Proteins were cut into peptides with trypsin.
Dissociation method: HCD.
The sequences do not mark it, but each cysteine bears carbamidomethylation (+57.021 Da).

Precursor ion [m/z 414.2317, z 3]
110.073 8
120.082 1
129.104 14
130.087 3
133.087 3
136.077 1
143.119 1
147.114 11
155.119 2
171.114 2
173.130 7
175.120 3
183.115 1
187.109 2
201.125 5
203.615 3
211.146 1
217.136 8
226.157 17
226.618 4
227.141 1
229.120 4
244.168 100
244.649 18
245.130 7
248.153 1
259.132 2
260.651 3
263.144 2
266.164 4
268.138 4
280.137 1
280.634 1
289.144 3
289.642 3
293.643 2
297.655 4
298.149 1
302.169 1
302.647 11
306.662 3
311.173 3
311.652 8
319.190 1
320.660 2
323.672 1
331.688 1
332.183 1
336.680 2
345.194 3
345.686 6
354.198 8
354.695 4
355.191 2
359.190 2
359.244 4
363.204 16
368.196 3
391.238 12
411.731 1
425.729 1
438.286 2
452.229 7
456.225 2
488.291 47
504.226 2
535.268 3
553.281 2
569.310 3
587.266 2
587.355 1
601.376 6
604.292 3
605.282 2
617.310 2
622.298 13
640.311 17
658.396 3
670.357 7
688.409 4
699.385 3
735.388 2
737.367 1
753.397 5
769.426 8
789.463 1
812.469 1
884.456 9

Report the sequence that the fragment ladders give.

Neutral mass 1239.673 Da (precursor m/z 414.2317, 3+).

y ions in order from the C-terminus, measured from water plus a proton (19.018):
y1 147.114: +128.096 = K
y2 244.168: +97.054 = P
y3 391.238: +147.070 = F
y4 488.291: +97.053 = P
y5 601.376: +113.085 = L/I
y6 688.409: +87.033 = S
y7 789.463: +101.054 = T
Intact peptide (MH+) less the final y ion: 451.22 = a gap, not read here

b series, N-terminal end first, starting from the mass of a proton (1.007):
b2 266.164: +265.157 = tentatively H + K, order unknown
b(n) 452.229: +186.065 = tentatively W, or A + D, or E + G, order unknown
b(n) 553.281: +101.052 = T
b(n) 640.311: +87.030 = S
b(n) 753.397: +113.086 = L/I

These singly charged ions give only part of the sequence: [265.157 Da][186.065 Da]TSLPFPK. I and L are not distinguished.

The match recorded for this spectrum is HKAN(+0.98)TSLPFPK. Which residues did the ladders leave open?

265.157 Da is HK, whose residues add up to 265.154.
186.065 Da is AN(+0.98), whose residues add up to 186.064.
Total: 1239.661 Da calculated, 1239.673 Da from the precursor.

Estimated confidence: high
Assignments: 244.17 y2; 488.29 y4; 244.65 y4^2; 640.31 b6; 226.16 y2-H2O; 129.10 y1-H2O; 622.30 b6-H2O; 391.24 y3; 147.11 y1; 311.65 b6-H2O^2; 217.14 internal PF-CO; 110.07 immonium H; 173.13 internal SL-CO; 245.13 internal PF; 452.23 b4; 601.38 y5; 753.40 b7; 201.13 internal SL; 266.16 b2; 268.14 b5-H2O^2; 688.41 y6; 226.62 b4^2; 130.09 y1-NH3; 535.27 b5-H2O; 368.20 b7-H2O^2; 735.39 b7-H2O; 553.28 b5; 320.66 b6^2; 120.08 immonium F; 302.17 y8^3; 183.12 internal SL-H2O; 319.19 b3-H2O; 425.73 b8^2; 227.14 y2-NH3; 789.46 y7; 248.15 b2-H2O; 211.15 internal LP